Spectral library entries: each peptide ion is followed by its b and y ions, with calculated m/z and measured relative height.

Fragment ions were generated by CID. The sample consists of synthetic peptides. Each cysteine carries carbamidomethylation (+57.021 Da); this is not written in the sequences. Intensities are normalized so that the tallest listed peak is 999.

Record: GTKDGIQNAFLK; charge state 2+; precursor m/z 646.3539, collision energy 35
> 260.197/90 y2+
> 286.656/11 b6++
> 287.171/45 b3+
> 402.198/281 b4+
> 407.265/150 y3+
> 417.248/10 y7++
> 443.225/5 b9++
> 459.220/37 b5+
> 478.302/98 y4+
> 503.272/11 y9++
> 567.319/523 y10++
> 572.304/237 b6+
> 573.301/74 b11++
> 592.345/200 y5+
> 617.843/208 y11++
> 700.362/96 b7+
> 720.404/455 y6+
> 814.405/50 b8+
> 833.488/112 y7+
> 885.442/92 b9+
> 890.509/703 y8+
> 1005.536/999 y9+
> 1032.511/148 b10+
> 1133.631/26 y10+
> 1145.595/286 b11+

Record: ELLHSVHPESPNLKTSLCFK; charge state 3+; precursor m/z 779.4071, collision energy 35
> 227.610/3 y3++
> 243.134/25 b2+
> 247.142/4 b4++
> 284.152/11 y4++
> 294.181/20 y2+
> 340.192/4 b6++
> 356.218/9 b3+
> 408.722/5 b7++
> 442.239/15 y7++
> 454.212/46 y3+
> 457.248/12 b8++
> 493.277/53 b4+
> 498.781/20 y8++
> 521.769/38 b9++
> 565.285/31 b10++
> 567.296/34 y4+
> 580.309/40 b5+
> 604.329/195 y10++
> 613.812/24 b11++
> 647.845/372 y11++
> 654.328/67 y5+
> 670.833/58 b12++
> 679.377/86 b6+
> 712.366/30 y12++
> 727.375/63 b13++
> 755.376/240 y6+
> 760.893/999 y13++
> 791.423/13 b14++
> 816.436/184 b7+
> 829.422/365 y14++
> 841.947/27 b15++
> 878.956/147 y15++
> 883.471/121 y7+
> 885.463/30 b16++
> 913.489/60 b8+
> 922.472/529 y16++
> 991.002/313 y17++
> 996.555/38 y8+
> 1022.020/27 b18++
> 1042.532/124 b9+
> 1047.544/118 y18++
> 1095.554/78 b19++
> 1110.598/24 y9+
> 1129.564/28 b10+
> 1207.650/93 y10+
> 1226.616/10 b11+
> 1294.682/43 y11+
> 1340.659/6 b12+
> 1423.725/15 y12+
> 1453.743/2 b13+
> 1520.778/41 y13+
> 1657.837/1 y14+

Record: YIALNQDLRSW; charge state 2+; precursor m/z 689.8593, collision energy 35
> 205.097/38 y1+
> 277.155/401 b2+
> 292.129/321 y2+
> 348.192/447 b3+
> 448.230/651 y3+
> 459.725/82 y7++
> 461.276/131 b4+
> 516.267/40 y8++
> 544.298/126 b9++
> 551.786/348 y9++
> 561.314/340 y4+
> 575.319/97 b5+
> 587.814/311 b10++
> 608.328/52 y10++
> 676.341/293 y5+
> 703.377/58 b6+
> 804.400/334 y6+
> 818.404/183 b7+
> 918.443/940 y7+
> 931.488/150 b8+
> 1031.527/397 y8+
> 1087.589/527 b9+
> 1102.564/999 y9+
> 1174.621/127 b10+
> 1215.648/7 y10+

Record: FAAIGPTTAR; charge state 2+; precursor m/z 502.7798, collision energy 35
> 175.119/21 y1+
> 219.113/165 b2+
> 246.156/12 y2+
> 273.156/26 y5++
> 290.150/247 b3+
> 347.204/53 y3+
> 358.208/33 y7++
> 393.727/131 y8++
> 403.234/374 b4+
> 429.246/14 y9++
> 448.251/7 y4+
> 460.255/230 b5+
> 545.304/400 y5+
> 557.308/3 b6+
> 602.326/999 y6+
> 658.356/6 b7+
> 715.410/231 y7+
> 759.404/26 b8+
> 786.447/229 y8+
> 830.441/8 b9+
> 857.484/17 y9+

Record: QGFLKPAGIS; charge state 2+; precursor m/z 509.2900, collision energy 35
> 186.087/24 b2+
> 219.134/41 y2+
> 276.155/15 y3+
> 333.156/227 b3+
> 336.197/2 b6++
> 343.216/5 y7++
> 347.193/3 y4+
> 371.716/4 b7++
> 400.227/46 b8++
> 416.750/59 y8++
> 444.245/321 y5+
> 445.261/70 y9++
> 446.240/179 b4+
> 456.769/999 b9++
> 572.340/485 y6+
> 574.335/99 b5+
> 671.388/11 b6+
> 685.424/256 y7+
> 742.425/26 b7+
> 799.446/58 b8+
> 832.493/102 y8+
> 889.514/26 y9+
> 912.530/91 b9+

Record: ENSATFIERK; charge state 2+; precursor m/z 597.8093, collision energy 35
> 244.093/100 b2+
> 303.214/738 y2+
> 331.125/61 b3+
> 346.708/14 y5++
> 397.232/99 y6++
> 402.162/36 b4+
> 432.257/586 y3+
> 476.267/573 y8++
> 503.210/52 b5+
> 524.757/151 b9++
> 533.288/808 y9++
> 545.341/663 y4+
> 650.278/57 b6+
> 692.409/889 y5+
> 763.362/66 b7+
> 793.457/999 y6+
> 864.494/344 y7+
> 892.405/117 b8+
> 951.526/376 y8+
> 1048.506/289 b9+
> 1065.569/6 y9+